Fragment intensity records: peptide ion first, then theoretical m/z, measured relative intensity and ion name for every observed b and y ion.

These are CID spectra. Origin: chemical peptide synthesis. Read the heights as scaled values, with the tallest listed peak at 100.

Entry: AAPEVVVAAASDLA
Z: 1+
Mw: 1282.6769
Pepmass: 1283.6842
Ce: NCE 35
moz: [369.177,405.198,468.245,476.235,547.272,567.314,618.309,666.382,717.378,737.419,808.456,816.446,879.493,915.515,966.525,1044.557,1081.552,1141.610,1194.636,1212.647]
ab: [1,1,1,1,1,2,1,8,1,13,19,1,32,1,10,1,31,6,100,1]
ion: ["b4","y4","b5","y5","y6","b6","y7","b7","y8","b8","b9","y9","b10","y10","b11","y11","b12","y12","b13","y13"]

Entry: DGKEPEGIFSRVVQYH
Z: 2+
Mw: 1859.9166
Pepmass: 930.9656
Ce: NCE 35
moz: [301.151,319.140,430.193,447.199,487.235,518.272,527.246,530.751,546.267,603.325,645.336,656.289,658.336,707.870,713.310,716.373,771.899,780.894,801.437,826.394,844.941,853.431,873.452,888.469,973.463,1035.537,1060.495,1148.621,1205.643,1216.596,1315.664,1334.685,1414.733,1431.738,1542.791,1560.781,1688.875,1705.854]
ab: [3,5,17,3,1,1,2,1,5,2,8,5,2,4,3,23,10,15,7,9,21,46,100,17,4,17,2,2,16,4,7,2,12,33,11,2,2,10]
ion: ["b3","y2","b4","y3","b9++","y8++","b5","b10++","y4","y10++","y5","b6","b12++","b13++","b7","y12++","b14++","y13++","y6","b8","y14++","b15++","y15++","y7","b9","y8","b10","y9","y10","b11","b12","y11","b13","y12","b14","y13","y14","b15"]

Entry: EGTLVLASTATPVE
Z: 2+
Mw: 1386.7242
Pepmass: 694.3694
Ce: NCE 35
moz: [247.129,288.119,344.182,401.203,445.229,500.271,516.266,613.356,617.314,684.393,704.346,771.425,775.383,872.472,888.467,943.509,987.536,1044.557,1100.620,1141.610,1201.667,1240.678,1258.689]
ab: [4,1,67,2,50,17,5,23,39,38,35,32,29,6,28,53,4,100,2,2,1,23,1]
ion: ["y2","b3","y3","b4","y4","b5","y5","b6","y6","b7","y7","b8","y8","b9","y9","b10","y10","b11","y11","b12","y12","b13","y13"]

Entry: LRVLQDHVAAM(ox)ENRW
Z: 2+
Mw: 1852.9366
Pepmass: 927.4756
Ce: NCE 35
moz: [270.192,361.198,369.261,431.748,447.200,475.241,481.283,482.345,496.735,516.801,552.320,565.264,604.284,610.404,625.837,690.359,725.430,743.349,747.380,751.319,792.883,822.356,825.431,862.489,870.934,893.393,961.558,992.462,1032.595,1103.632,1129.521,1244.548,1250.667,1372.606,1379.710,1485.690,1493.753,1584.759]
ab: [1,1,1,1,1,9,1,1,1,1,1,1,1,2,1,1,100,1,1,1,1,1,9,3,1,1,4,1,2,2,58,2,1,1,5,1,1,1]
ion: ["b2","y2","b3","b7++","y7++","y3","b8++","b4","y8++","b9++","b10++","y9++","y4","b5","b11++","b12++","b6","y12++","b13++","y5","y13++","y6","b14++","b7","y14++","y7","b8","y8","b9","b10","y9","y10","b11","y11","b12","y12","b13","y13"]

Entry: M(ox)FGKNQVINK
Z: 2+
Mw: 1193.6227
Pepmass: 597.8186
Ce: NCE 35
moz: [261.156,295.111,301.187,352.133,358.208,361.668,374.240,411.202,422.256,450.767,467.744,473.308,480.228,524.301,524.766,601.367,715.410,722.329,821.397,843.505,900.526,934.482,1047.595,1048.524]
ab: [82,29,1,17,1,2,56,10,4,15,7,30,11,25,25,3,73,19,62,21,91,100,8,38]
ion: ["y2","b2","y5++","b3","y6++","b6++","y3","b7++","y7++","y8++","b8++","y4","b4","y9++","b9++","y5","y6","b6","b7","y7","y8","b8","y9","b9"]

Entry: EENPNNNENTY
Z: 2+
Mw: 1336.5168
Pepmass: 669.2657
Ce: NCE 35
moz: [259.092,283.129,373.135,397.172,470.188,526.214,584.231,640.257,698.274,754.300,812.317,868.343,941.360,965.396,1055.402,1079.439,1156.450,1208.481]
ab: [14,28,57,20,2,23,20,81,82,23,32,5,41,100,36,2,50,1]
ion: ["b2","y2","b3","y3","b4","y4","b5","y5","b6","y6","b7","y7","b8","y8","b9","y9","b10","y10"]

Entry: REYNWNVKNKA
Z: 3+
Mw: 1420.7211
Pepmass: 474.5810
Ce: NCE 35
moz: [218.150,225.111,230.648,280.182,282.132,286.151,332.193,337.203,375.172,430.243,432.193,449.214,460.288,481.728,487.264,559.356,563.257,568.796,602.797,633.317,666.844,673.399,749.337,859.478,863.379,962.448,1090.543]
ab: [6,6,5,6,2,7,27,9,14,76,19,25,67,2,1,48,100,8,16,11,80,25,27,5,21,7,2]
ion: ["y2","b3++","y4++","y5++","b4++","b2","y3","y6++","b5++","y7++","b6++","b3","y4","b7++","y8++","y5","b4","y9++","b9++","y10++","b10++","y6","b5","y7","b6","b7","b8"]

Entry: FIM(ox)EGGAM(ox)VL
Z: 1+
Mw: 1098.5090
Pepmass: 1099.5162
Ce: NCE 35
moz: [378.206,408.195,449.243,537.238,563.286,594.259,651.281,692.328,722.318,839.364,869.353,952.448,968.422]
ab: [1,1,1,3,8,2,3,8,16,23,43,3,100]
ion: ["y3","b3","y4","b4","y6","b5","b6","y7","b7","y8","b8","y9","b9"]